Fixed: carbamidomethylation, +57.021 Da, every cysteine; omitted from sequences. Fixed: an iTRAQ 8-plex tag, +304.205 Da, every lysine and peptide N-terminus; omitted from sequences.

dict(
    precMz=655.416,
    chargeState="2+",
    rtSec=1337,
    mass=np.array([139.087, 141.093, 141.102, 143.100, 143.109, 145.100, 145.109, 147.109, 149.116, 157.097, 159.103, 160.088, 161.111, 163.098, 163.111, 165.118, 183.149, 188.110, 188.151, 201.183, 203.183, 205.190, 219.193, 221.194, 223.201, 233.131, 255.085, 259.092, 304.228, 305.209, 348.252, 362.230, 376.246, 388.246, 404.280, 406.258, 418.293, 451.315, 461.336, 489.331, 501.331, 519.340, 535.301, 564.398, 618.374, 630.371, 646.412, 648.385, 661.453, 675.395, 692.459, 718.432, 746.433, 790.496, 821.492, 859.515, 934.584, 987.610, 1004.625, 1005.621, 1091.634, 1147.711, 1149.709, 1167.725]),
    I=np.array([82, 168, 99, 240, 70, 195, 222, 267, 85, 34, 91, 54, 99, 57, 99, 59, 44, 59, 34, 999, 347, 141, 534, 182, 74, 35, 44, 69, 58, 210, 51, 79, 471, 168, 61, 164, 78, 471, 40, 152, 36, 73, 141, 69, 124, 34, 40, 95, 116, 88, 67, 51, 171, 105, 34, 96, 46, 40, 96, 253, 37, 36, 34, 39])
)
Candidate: ALEGALK
ID confidence: 60%
Close rivals: ALEGAIK (confidence 40%)
The I/L forms fit the peaks equally well.
Labelled peaks under the best match: 305.209 whole tag | 348.252 a1 | 376.246 b1 | 451.315 y1 | 461.336 a2 | 489.331 b2 | 564.398 y2 | 618.374 b3 | 646.412 parent-H2O 2+ | 675.395 b4 | 692.459 y4 | 718.432 a5 | 746.433 b5 | 821.492 y5 | 859.515 b6 | 934.584 y6

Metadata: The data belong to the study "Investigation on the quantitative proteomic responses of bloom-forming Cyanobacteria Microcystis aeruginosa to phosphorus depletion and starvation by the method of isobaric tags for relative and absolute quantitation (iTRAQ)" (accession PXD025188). The sample material stems from Microcystis aeruginosa. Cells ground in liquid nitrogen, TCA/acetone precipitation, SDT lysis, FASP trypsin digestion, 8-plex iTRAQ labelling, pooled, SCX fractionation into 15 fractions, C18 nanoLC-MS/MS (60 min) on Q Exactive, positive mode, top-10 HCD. The sample: strain: FACHB-905; material: cells; medium: BG-11 with varied phosphorus; time: 7 days; mixed conditions: phosphorus 5.4 mg/L (2 replicates), 0.054 mg/L (3 replicates), 0 mg/L (3 replicates); fraction: SCX fraction 7. The proteins had been digested by trypsin. Data were collected with HCD fragmentation on Q Exactive HF.